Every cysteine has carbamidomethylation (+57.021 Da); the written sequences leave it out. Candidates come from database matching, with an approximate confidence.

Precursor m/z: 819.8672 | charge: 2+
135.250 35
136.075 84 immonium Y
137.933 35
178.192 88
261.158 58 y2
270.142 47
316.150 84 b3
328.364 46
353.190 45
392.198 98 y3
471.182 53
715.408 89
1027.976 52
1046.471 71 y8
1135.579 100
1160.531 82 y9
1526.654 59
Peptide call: SDLYNCFYAIMNK
Posterior probability: 90%
Modifications: only the fixed ones
Calculated monoisotopic mass: 1637.7218 Da
Error: -1.2 ppm
Share of listed intensity explained: 42%
Bond coverage: 5 of 12
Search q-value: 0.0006
From protein: TBC1 domain family member 23 (TBC1D23, Q9NUY8)
Residues: 143-155
Precursor neutral mass: 1637.720 Da

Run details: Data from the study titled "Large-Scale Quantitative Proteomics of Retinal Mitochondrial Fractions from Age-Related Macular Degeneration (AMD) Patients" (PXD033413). In terms of species, the sample is from Homo sapiens. Conditions of this sample: material: retinal pigment epithelium, organelle-enriched fraction; clinical group: no AMD (Minnesota Grading System stage 1). The digesting enzyme was trypsin. Acquisition was done on Orbitrap Fusion Lumos.